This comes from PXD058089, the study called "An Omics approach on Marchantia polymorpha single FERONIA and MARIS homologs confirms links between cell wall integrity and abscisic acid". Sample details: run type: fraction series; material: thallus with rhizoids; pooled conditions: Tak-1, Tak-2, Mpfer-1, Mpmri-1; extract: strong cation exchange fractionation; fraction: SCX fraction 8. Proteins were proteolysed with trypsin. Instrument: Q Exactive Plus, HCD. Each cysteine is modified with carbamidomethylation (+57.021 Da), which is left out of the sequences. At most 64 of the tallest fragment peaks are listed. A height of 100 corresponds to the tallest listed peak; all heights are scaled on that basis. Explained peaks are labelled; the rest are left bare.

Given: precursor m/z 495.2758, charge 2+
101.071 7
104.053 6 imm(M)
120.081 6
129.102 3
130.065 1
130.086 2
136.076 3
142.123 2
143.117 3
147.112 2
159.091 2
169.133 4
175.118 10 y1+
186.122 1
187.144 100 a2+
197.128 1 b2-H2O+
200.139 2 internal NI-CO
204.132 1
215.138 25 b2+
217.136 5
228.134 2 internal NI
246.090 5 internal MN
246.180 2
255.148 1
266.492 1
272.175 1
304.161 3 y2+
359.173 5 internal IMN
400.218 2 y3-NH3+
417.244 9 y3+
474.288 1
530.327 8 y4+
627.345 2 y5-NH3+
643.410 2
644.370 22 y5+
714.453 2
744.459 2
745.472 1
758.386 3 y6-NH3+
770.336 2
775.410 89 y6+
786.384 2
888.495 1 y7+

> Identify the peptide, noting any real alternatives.
TIMNILER (0.99)

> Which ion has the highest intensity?
m/z 187.144 is assigned as a2+, that is, the first 2 residues (TI), charge 1+, minus CO.

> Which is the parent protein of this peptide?
ornithine carbamoyltransferase (AXG93_2852s1150, A0A176WMB9), residues 103 to 110.

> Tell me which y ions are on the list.
y1, y2, y3, y4, y5, y6 and y7.

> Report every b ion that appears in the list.
b2.